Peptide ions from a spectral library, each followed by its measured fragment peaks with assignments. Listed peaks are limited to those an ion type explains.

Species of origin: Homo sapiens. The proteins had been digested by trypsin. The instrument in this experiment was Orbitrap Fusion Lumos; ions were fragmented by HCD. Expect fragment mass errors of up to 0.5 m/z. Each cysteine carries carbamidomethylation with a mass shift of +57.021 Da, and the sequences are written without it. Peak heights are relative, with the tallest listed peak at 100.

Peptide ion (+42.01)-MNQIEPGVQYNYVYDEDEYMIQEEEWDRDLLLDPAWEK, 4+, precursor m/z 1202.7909
	174.06   15% <b1>
	258.06   7% <y2-H2O>
	288.08   10% <b2>
	399.14   6% <b3-NH3>
	416.12   55% <b3>
	417.13   9% <b3 isotope>
	462.21   9% <y3>
	512.19   6% <b4-NH3>
	529.27   30% <b4>
	530.24   7% <b4 isotope>
	630.31   100% <y5>
	631.28   38% <y5 isotope>
	658.24   10% <b5>
	745.31   10% <y6>
	858.49   8% <y7>
	1084.61   7% <y9>
	1086.78   18% <y17^2+>
	1143.39   11% <y18^2+>
	1208.88   14% <y19^2+>
	1354.79   12% <y21^2+>
	1355.76   13% <y11>
	1384.69   32% <y33^3+>
	1476.94   6% <y23^2+>
	1534.48   19% <y24^2+>
	1615.61   13% <y25^2+>
	1747.11   6% <y27^2+>
Confidence in the match: high

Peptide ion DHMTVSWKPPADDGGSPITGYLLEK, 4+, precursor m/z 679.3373
	253.09   31% <b2>
	258.19   6% <y2-H2O>
	276.27   9% <y2>
	384.21   24% <b3>
	389.32   13% <y3>
	412.41   6% <y7^2+>
	467.21   9% <b4-H2O>
	485.25   17% <b4>
	502.40   11% <y4>
	517.56   54% <y9^2+>
	566.31   18% <b5-H2O>
	567.30   6% <b5-H2O isotope>
	584.28   14% <b5>
	653.34   10% <b6-H2O>
	665.39   14% <y5>
	671.30   13% <b6>
	683.54   9% <b12^2+>
	722.42   38% <y6>
	723.42   15% <y6 isotope>
	740.93   8% <b13^2+>
	789.04   9% <b15-H2O^2+>
	798.06   27% <b15^2+>
	823.48   100% <y7>
	824.48   46% <y7 isotope>
	832.35   25% <b16-H2O^2+>
	839.35   11% <b7-H2O>
	841.56   41% <b16^2+>
	936.54   17% <y8>
	937.52   12% <y8 isotope>
	985.45   8% <b8>
	1033.56   33% <y9>
	1034.58   20% <y9 isotope>
Confidence in the match: high